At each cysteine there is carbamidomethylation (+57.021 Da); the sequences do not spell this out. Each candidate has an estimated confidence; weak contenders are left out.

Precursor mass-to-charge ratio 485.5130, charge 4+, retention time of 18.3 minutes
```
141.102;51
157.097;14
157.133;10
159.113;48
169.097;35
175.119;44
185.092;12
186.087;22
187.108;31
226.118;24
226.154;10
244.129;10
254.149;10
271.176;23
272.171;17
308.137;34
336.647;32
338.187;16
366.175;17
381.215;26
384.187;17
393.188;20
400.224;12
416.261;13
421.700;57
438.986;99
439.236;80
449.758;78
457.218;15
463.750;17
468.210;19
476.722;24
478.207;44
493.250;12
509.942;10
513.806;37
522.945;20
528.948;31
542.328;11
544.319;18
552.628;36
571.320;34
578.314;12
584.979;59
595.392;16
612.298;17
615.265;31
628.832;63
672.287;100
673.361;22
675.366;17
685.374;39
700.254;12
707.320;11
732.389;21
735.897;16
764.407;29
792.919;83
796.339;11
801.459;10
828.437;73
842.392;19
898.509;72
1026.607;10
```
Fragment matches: 438.986: y16 4+, 792.919: y14 2+, 439.236: y16 4+ 13C, 449.758: y7 2+, 828.437: y15 2+, 898.509: y7, 628.832: y10 2+, 584.979: y16 3+, 159.113: a2, 175.119: y1, 685.374: y11 2+, 513.806: y8 2+, 552.628: y15 3+, 169.097: b2-H2O, 571.320: y9 2+, 187.108: b2, 528.948: y14 3+, 764.407: y13 2+, 381.215: y9 3+, 226.118: int(PAG), 673.361: y5, 186.087: int(AGG), 544.319: y4, 384.187: int(PAGGT), 735.897: y12 2+, 157.097: int(SP-CO), 416.261: y3, 185.092: int(SP), 244.129: int(DK), 509.942: y13 3+, 801.459: y6, 226.154: int(KP), 1026.607: y8
Top candidate: VSPAGGTLDDKPKEQLQR (0.99)
PTMs: none; Elemental formula: C82H139N25O29; Monoisotopic mass: 1938.0171 Da; Error: +3.0 ppm; Matched intensity: 62%; Cleavages seen: 15 of 17; Protein match: HMG box transcription factor BBX (BBX, Q8WY36); Protein positions: 843-860; Organism: Homo sapiens; Observed mass: 1938.023 Da

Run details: Derived from Homo sapiens. Sample conditions: strain: HEK293T; material: cells. Digestion of the proteins employed trypsin. The peptide ions were fragmented by HCD.